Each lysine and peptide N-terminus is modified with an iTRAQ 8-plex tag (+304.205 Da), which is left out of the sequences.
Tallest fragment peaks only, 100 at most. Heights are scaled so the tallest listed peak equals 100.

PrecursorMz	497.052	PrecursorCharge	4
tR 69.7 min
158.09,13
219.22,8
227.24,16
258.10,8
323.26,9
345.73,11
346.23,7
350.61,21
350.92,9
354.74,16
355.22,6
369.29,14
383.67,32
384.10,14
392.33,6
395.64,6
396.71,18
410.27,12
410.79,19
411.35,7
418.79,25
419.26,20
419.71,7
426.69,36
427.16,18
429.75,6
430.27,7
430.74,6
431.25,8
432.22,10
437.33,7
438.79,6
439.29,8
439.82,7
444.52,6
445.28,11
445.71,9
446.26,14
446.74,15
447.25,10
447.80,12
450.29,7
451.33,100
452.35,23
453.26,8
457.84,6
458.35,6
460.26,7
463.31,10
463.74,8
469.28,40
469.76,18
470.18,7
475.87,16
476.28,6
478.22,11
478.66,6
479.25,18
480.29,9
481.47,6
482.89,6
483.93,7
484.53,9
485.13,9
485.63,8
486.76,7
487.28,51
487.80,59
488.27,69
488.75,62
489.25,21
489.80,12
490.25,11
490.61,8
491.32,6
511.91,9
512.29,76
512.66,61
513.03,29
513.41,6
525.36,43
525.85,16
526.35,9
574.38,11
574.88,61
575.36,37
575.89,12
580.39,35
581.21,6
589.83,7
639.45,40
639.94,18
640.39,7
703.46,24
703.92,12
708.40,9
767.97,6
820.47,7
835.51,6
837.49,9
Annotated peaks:
- y1 +K, 451.33
- y2 +E, 580.39
- y3 +Q, 708.40
- y4 +E, 837.49
- b1(2+) +K, 369.29
- b3(2+) +VN, 475.87
- b4(2+) +V, 525.36
- b5(2+) +V, 574.88
- b6(2+) +E, 639.45
- b7(2+) +Q, 703.46
- b8(2+) +E, 767.97
- y4(2+) or b2(2+), 419.26
- y1+i, 452.35
- y2+i, 581.21
Likeliest peptide: KVNVVEQEK [firm]
Theoretical neutral mass: 1984.2085 Da; Cleavages seen: 7 of 8; Precursor neutral mass: 1984.179 Da; Order not shown by the fragments: V2-N3

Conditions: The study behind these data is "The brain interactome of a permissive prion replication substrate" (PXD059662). This sample is of Mus musculus origin. The study asks whether bank vole prion protein (BVPrP), a near-universal prion acceptor, has a different protein interaction network than mouse PrP in brain. Brains of knock-in mice expressing BVPrP, wild-type mice and PrP knockout controls were crosslinked in vivo by formaldehyde perfusion, PrP complexes were immunoprecipitated, and interactomes were compared by iTRAQ-labelled mass spectrometry. Sample conditions: material: brain; treatment: in vivo formaldehyde crosslinking (transcardiac perfusion); extract: anti-PrP immunoprecipitation eluate (HuM-D18 Fab), tryptic peptides. The proteins had been digested by trypsin. Instrument: Orbitrap Fusion; fragmentation: CID. Low-resolution MS/MS; allow 0.5 m/z on fragment masses.